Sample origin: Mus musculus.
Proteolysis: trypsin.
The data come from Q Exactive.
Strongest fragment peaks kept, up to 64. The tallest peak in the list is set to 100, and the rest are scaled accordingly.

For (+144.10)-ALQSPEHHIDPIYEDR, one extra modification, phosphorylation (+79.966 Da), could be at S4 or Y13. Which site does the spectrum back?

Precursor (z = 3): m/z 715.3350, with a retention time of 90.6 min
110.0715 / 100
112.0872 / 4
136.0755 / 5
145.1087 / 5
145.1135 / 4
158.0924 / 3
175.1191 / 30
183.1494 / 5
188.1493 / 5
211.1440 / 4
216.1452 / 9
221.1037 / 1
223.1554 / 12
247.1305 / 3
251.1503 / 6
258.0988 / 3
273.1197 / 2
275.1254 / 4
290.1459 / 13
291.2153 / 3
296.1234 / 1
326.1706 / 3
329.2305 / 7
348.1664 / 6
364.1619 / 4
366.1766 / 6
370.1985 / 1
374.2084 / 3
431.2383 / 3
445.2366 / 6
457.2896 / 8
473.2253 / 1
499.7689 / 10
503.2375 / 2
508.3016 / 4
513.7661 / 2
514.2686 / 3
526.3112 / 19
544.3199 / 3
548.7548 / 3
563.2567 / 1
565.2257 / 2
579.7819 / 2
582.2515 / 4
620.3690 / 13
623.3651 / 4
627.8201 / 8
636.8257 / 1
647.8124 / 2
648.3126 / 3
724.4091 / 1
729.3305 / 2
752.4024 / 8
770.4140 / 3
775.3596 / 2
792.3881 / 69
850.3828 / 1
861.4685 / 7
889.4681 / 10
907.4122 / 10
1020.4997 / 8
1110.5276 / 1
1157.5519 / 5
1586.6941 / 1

The site that agrees with y6 at 792.3881, y7 at 907.4122 and y8 at 1020.4997 is S4 and not Y13. The modification resides on S4; written in full, (+144.10)-ALQS(+79.97)PEHHIDPIYEDR.

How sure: firm
Interpreted peaks: imm H = 110.0715, imm R-NH3 = 112.0872, imm Y = 136.0755, tag ion = 145.1087, y1-NH3 = 158.0924, y1 = 175.1191, internal PI-CO = 183.1494, a1 = 188.1493, internal PI = 211.1440, b1 = 216.1452, internal HI-CO = 223.1554, internal HH-CO = 247.1305, internal HI = 251.1503, y2-NH3 = 273.1197, internal HH = 275.1254, y2 = 290.1459, internal IDP = 326.1706, b2 = 329.2305, internal PEH = 364.1619, internal HID = 366.1766, internal PIY = 374.2084, b7-H3PO4 2+ = 445.2366, b3 = 457.2896, internal HHID = 503.2375, b8-H3PO4 2+ = 513.7661, b4-H3PO4 = 526.3112, y4-NH3 = 565.2257, y4 = 582.2515, b5-H3PO4 = 623.3651, b10-H3PO4 2+ = 627.8201, y10 2+ = 647.8124, y10 2+ isotope = 648.3126, internal PEHHID = 729.3305, b6-H3PO4 = 752.4024, y6-NH3 = 775.3596, y6 = 792.3881, b6 = 850.3828, b7-H3PO4 = 889.4681, y7 = 907.4122, y8 = 1020.4997, y9 = 1157.5519